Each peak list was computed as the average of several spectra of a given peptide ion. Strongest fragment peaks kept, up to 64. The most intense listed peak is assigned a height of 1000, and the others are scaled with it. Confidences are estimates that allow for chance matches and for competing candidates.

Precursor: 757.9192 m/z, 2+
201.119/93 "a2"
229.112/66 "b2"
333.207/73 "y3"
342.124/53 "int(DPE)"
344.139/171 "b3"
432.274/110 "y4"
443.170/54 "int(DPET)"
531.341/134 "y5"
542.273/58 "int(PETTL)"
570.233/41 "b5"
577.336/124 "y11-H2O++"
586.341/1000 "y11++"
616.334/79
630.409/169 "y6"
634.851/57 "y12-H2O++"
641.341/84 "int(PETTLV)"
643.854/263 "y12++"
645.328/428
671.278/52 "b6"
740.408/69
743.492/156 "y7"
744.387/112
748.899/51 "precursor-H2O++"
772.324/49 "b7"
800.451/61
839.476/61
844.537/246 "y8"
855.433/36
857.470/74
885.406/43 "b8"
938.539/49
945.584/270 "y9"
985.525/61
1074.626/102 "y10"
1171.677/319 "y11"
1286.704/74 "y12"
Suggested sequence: DLDPETTLVVVVSK, 99%
Modifications: none
Chemical formula: C67H115N15O24
Monoisotopic mass: 1513.8239 Da
Taxon: Zea mays
Stretches of unproven order: D1-L2, V12-K14

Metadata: The sample originates from Zea mays. Precursor fragmentation: CID.